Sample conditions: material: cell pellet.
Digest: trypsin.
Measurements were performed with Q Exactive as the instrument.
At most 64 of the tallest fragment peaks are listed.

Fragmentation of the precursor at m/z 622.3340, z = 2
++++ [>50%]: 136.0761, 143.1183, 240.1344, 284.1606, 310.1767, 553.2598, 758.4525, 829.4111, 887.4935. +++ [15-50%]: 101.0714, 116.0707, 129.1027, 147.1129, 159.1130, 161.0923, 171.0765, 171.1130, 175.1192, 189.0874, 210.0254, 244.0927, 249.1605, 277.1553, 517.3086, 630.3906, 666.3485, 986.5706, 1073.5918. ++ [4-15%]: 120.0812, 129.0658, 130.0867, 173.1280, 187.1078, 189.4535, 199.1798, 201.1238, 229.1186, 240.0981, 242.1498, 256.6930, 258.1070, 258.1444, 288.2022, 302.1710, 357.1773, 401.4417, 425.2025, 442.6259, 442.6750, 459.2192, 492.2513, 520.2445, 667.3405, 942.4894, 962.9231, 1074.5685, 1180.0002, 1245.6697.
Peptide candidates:
#1 TSILYIGADYK: 0.99
Calculated monoisotopic mass: 1242.6496 Da
Explained intensity: 44%
Backbone bonds with an ion: 8 of 10
Peak annotations: y1+ at 147.11, y2+ at 310.18, y3+ at 425.20, y5+ at 553.26, y6+ at 666.35, y7+ at 829.41, y8+ at 942.49, b2+ at 189.09, b3+ at 302.17, y1-H2O+ at 129.10, y1-NH3+ at 130.09, b2-H2O+ at 171.08, b3-H2O+ at 284.16, a2+ at 161.09, int IGA at 242.15, int GAD at 244.09, int IGAD at 357.18, Y immonium at 136.08
Probably co-isolated: GLSVEQITQLR, charge 2, m/z 622.36; its peaks: b2+ at 171.11, y1+ at 175.12, b3+ at 258.14, y2+ at 288.20, y4+ at 517.31, y5+ at 630.39, y6+ at 758.45, y7+ at 887.49, y9+ at 1073.59